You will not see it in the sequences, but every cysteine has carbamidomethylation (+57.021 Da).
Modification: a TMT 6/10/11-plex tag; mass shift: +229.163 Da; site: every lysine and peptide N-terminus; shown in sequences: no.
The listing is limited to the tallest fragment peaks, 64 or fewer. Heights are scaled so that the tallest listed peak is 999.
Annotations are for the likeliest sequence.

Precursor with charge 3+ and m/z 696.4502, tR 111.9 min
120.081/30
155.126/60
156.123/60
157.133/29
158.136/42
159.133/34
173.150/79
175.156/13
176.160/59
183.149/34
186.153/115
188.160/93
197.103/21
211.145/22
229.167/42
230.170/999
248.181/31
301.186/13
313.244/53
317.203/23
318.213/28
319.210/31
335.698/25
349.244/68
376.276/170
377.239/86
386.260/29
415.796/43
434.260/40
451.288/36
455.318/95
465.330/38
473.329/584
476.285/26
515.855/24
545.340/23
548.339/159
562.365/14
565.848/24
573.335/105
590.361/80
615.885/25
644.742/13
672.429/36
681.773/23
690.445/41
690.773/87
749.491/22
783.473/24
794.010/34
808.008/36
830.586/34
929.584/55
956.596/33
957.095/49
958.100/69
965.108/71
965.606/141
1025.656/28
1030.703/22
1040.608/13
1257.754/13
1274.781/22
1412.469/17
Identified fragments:
  120.081 F immonium
  230.170 cleaved tag
  349.244 a1
  376.276 y1
  377.239 b1
  415.796 y3²⁺
  434.260 b2
  455.318 y2-H2O
  465.330 y4²⁺
  473.329 y2
  515.855 y5²⁺
  562.365 a3
  573.335 b3-NH3
  590.361 b3
  690.445 precursor-H2O³⁺
  690.773 precursor-NH3³⁺
  749.491 y10²⁺
  808.008 b11²⁺
  830.586 y3
  929.584 b6
  1030.703 y5
  1040.608 b8-NH3
  1257.754 b10
Candidate: FGRP[Oxidation]LLGATVKPK (confidence 60%)

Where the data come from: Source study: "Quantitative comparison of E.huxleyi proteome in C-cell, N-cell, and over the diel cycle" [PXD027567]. Sample species: Emiliania huxleyi. Peptides were produced with trypsin as the protease. Instrument = Q Exactive HF; fragmentation = HCD.